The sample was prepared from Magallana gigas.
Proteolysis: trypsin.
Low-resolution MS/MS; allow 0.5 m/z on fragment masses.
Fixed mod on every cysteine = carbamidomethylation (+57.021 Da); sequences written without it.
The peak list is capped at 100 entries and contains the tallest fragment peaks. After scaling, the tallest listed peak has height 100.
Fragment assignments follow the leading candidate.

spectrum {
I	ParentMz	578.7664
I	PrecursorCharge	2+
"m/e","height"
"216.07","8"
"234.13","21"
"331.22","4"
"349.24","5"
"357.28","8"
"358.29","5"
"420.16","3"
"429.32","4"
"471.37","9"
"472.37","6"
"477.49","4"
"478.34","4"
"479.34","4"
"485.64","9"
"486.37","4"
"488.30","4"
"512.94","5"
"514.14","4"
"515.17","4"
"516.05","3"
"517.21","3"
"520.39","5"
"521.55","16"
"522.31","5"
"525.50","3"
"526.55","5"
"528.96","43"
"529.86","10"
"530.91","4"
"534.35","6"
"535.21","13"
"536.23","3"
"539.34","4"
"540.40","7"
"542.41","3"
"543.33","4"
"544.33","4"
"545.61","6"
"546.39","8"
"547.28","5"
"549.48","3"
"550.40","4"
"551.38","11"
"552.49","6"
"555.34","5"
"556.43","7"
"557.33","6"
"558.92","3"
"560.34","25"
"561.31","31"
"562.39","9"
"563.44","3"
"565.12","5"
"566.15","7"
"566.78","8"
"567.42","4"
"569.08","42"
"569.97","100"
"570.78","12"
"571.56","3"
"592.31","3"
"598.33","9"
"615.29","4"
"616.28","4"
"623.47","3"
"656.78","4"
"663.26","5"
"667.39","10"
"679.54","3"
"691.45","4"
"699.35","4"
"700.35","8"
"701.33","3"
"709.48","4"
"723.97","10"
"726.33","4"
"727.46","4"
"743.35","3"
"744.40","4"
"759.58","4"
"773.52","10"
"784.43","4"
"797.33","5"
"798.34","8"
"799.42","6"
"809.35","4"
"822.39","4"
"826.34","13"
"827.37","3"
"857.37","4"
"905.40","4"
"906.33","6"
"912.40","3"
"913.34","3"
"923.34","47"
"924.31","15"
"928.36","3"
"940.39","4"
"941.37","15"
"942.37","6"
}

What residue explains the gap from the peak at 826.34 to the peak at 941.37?
The residue matching the gap of 115.03 is aspartate (D), residue mass 115.03.

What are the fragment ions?
y(2) +SK	234.13
y(4) +WD	535.21
y(5) +K	663.26
y(6) +Y	826.34
y(7) +D	941.37
y(7)^2	471.37
b(2) +NT	216.07
b(7)	923.34
y(6)-NH3	809.35
b(7)-H2O	905.40
b(7)-NH3	906.33
precursor-H2O^2	569.97
y(4)+i	536.23
y(6)+i	827.37
b(7)+i	924.31
y(7)+i	942.37

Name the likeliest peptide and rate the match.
{"NTDYKWDSK": 0.99}

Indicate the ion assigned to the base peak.
For m/z 569.97, the assignment is precursor-H2O^2: the whole peptide after loss of water.